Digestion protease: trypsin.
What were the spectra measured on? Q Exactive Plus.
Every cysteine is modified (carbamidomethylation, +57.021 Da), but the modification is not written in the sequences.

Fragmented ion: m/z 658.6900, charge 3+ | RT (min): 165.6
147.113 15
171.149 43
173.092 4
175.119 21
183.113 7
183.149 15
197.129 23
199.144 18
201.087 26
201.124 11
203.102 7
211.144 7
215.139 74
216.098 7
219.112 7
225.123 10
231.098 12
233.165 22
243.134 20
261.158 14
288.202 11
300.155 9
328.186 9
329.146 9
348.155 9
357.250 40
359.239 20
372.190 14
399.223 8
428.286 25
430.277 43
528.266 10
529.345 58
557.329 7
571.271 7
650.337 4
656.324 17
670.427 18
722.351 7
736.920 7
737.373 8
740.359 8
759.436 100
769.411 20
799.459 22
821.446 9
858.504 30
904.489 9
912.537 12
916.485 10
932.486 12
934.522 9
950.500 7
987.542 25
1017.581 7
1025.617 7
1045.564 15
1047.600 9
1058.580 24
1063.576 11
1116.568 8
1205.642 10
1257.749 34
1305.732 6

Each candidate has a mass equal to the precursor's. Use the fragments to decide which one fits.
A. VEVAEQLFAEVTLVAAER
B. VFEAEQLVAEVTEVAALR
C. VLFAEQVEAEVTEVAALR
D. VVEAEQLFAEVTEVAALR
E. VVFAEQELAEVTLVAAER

The answer is D. Number of matched b and y ions: 13 for A, 11 for B, 11 for C, 18 for D and 8 for E.

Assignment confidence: confident
Peak assignments: 175.12 [y1 +R], 288.20 [y2 +L], 359.24 [y3 +A], 430.28 [y4 +A], 529.35 [y5 +V], 759.44 [y7 +TE], 858.50 [y8 +V], 987.54 [y9 +E], 1058.58 [y10 +A], 1205.64 [y11 +F], 199.14 [b2 +VV], 328.19 [b3 +E], 399.22 [b4 +A], 528.27 [b5 +E], 656.32 [b6 +Q], 769.41 [b7 +L], 916.49 [b8 +F], 1116.57 [b10 +AE], 171.15 [a2], 173.09 [EA-CO internal], 183.11 [VT-H2O internal], 201.09 [EA internal], 201.12 [VT internal], 203.10 [TE-CO internal], 219.11 [FA internal], 231.10 [TE internal], 233.17 [LF-CO internal], 261.16 [LF internal], 300.16 [VEA internal], 329.15 [AEQ internal], 348.16 [FAE internal]